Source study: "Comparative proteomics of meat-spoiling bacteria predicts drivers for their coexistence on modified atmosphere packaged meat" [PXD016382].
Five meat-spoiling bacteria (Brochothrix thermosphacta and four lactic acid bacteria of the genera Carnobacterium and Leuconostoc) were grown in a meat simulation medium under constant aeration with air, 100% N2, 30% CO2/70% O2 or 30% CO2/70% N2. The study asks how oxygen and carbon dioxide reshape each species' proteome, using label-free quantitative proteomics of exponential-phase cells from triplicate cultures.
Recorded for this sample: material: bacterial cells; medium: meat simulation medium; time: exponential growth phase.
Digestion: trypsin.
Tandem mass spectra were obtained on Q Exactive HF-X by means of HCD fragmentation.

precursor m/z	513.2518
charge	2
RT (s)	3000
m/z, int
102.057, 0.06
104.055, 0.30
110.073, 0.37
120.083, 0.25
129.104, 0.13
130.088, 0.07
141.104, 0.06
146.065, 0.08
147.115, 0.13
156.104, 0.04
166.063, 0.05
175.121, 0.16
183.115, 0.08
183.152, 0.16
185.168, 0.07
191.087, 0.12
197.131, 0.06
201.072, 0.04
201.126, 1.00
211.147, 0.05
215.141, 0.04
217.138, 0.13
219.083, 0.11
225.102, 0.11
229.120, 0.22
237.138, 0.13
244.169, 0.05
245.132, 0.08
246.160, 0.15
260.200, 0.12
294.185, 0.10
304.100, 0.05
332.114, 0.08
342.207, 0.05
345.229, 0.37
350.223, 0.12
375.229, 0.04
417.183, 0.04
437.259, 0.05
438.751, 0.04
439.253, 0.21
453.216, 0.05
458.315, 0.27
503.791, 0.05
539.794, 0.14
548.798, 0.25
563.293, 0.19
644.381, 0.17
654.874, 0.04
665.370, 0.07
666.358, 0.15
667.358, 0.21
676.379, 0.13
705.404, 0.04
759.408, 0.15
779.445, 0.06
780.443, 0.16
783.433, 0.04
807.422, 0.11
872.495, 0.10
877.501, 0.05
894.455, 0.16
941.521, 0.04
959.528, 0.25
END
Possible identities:
- MSMIGMDLK | 99%
Mods: none; Formula: C42H76N10O13S3; Backbone bonds with an ion: 7 of 8; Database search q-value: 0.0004; From protein: Transaldolase (CKN69_07175, A0A2R8A3V5); Taxon: Carnobacterium divergens; Observed mass: 1024.489 Da; Residues whose order the peaks leave open: G5-M6
Fragment annotation:
104.06  immonium M
563.29  y5
894.46  y8
676.38  y6
147.12  y1
129.10  y1-H2O
260.20  y2
191.09  a2
219.08  b2
807.42  y7
332.11  b3-H2O
130.09  y1-NH3
201.07  b2-H2O
375.23  y3